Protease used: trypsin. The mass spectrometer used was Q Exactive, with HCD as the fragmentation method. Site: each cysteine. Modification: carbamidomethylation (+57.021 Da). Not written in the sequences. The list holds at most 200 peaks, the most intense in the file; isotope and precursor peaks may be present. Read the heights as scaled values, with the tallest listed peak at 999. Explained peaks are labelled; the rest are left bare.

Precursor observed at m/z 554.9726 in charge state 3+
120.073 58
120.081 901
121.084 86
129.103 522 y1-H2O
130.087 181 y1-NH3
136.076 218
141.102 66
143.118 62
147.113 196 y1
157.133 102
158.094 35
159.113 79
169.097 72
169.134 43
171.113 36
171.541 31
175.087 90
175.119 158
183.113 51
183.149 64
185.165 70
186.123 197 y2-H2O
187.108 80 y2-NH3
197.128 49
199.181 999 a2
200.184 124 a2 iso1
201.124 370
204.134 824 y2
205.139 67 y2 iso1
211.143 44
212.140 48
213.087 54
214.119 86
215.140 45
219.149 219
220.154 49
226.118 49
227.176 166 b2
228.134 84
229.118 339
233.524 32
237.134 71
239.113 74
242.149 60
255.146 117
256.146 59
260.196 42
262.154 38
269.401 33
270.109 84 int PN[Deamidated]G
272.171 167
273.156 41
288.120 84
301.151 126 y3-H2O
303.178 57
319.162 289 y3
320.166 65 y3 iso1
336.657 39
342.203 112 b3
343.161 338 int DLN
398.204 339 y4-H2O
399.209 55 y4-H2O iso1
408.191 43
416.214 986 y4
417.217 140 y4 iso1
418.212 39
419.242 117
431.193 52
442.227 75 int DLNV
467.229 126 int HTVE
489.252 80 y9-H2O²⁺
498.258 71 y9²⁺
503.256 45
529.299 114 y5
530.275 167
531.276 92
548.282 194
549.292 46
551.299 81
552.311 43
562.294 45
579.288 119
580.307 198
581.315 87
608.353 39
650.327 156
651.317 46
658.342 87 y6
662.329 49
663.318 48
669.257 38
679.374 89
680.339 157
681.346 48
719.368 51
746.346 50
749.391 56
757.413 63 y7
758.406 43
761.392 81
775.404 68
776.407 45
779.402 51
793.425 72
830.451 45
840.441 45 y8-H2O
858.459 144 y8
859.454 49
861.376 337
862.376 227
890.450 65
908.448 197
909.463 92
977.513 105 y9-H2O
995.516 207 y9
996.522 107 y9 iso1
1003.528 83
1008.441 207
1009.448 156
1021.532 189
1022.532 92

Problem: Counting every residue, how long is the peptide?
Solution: Residue count: 15.

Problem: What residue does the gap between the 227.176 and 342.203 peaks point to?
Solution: For a gap of 115.027, the match is aspartate (D), with residue mass 115.027.

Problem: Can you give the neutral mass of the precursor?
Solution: 1661.896 Da, which is the difference m/z − 1.00728 multiplied by 3.

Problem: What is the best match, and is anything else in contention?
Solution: IIDLNVHTVELPN[Deamidated]GK (0.99)

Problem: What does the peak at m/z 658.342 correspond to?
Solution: What appears at m/z 658.342 is y6, namely the last 6 residues (ELPNGK), charge 1+.